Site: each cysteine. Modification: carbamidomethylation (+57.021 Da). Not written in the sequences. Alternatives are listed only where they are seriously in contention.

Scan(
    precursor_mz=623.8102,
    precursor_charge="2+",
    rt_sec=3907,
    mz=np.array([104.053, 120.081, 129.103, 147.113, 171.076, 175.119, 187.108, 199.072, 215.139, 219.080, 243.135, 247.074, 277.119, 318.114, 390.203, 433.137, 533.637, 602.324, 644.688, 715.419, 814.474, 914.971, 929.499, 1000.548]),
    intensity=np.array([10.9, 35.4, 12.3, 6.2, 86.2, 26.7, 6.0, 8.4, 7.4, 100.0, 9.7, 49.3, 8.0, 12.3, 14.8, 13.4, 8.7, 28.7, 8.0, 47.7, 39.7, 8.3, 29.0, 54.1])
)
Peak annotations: 175.119 = y1, 602.324 = y5, 715.419 = y6, 814.474 = y7, 929.499 = y8, 1000.548 = y9, 247.074 = b2, 318.114 = b3, 433.137 = b4, 219.080 = a2, 215.139 = LE-CO internal, 243.135 = LE internal, 104.053 = Imm-M
Assignment: DMADVINALER (almost certain, 99%)
Mods: none
Molecular formula: C51H87N15O19S
Calculated monoisotopic mass: 1245.6023 Da
Matched intensity: 68%
Bond coverage: 6 of 10
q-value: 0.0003
Precursor neutral mass: 1245.606 Da
Order taken from the database: D1-M2, N7-E10

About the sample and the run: The sample: organism: Treponema pedis; material: cell pellet. The proteins were cleaved with trypsin. The instrument used was Q Exactive.